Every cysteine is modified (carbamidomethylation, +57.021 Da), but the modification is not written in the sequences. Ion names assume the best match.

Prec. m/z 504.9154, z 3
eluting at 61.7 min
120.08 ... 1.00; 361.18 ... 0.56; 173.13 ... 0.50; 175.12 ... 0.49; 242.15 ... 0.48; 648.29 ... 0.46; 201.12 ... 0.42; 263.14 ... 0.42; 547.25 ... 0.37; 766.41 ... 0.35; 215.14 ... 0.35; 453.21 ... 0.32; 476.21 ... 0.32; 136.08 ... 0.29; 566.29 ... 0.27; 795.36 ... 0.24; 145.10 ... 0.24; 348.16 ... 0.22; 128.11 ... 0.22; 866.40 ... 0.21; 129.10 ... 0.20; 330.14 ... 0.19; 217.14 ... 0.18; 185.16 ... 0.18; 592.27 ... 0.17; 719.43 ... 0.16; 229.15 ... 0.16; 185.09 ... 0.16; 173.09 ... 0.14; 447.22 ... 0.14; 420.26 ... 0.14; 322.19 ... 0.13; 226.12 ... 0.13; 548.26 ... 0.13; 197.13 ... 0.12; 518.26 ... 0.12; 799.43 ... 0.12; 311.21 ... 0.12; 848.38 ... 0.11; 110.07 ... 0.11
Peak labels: 120.08 Imm-F; 361.18 y3; 173.13 a2; 175.12 y1; 648.29 y6; 201.12 b2; 547.25 y5; 476.21 y4; 136.08 Imm-Y; 795.36 y7; 145.10 int(TA-CO); 348.16 int(PSY); 866.40 y8; 330.14 int(PSY-H2O); 185.09 int(PS); 173.09 int(TA); 447.22 int(PSYV); 518.26 int(PSYVA); 848.38 y8-H2O
Peptide matches:
1. VTPSYVAFTADGER (confidence 99%)
Modified residues: none
Elemental formula: C67H101N17O23
Calculated monoisotopic mass: 1511.7256 Da
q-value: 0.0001
Source protein: Bip (GL50803_0017121, A0A644F4P9)
Taxon: Giardia intestinalis
Observed mass: 1511.724 Da
Order not shown by the fragments: V1-T2, P3-V6, G12-E13

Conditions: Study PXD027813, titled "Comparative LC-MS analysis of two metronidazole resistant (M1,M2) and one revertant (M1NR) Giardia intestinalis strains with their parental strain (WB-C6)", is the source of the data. The specimen is from Giardia lamblia ATCC 50803. Proteomic comparison of two UV-mutagenesis-derived, in vitro selected metronidazole-resistant Giardia intestinalis lines (M1, M2) and a spontaneous sensitive revertant (M1NR) with their parental line WB-C6, to find changes underlying metronidazole resistance. Four replicates per line were grown without metronidazole; M1 was also grown with 20 µM metronidazole. Sample conditions: material: trophozoite cells; medium: TYI-S-33; strain: WB-C6; genotype: parental, metronidazole sensitive. Enzymatic digestion was performed using trypsin. Tandem mass spectra were obtained on Q Exactive Plus by means of HCD fragmentation.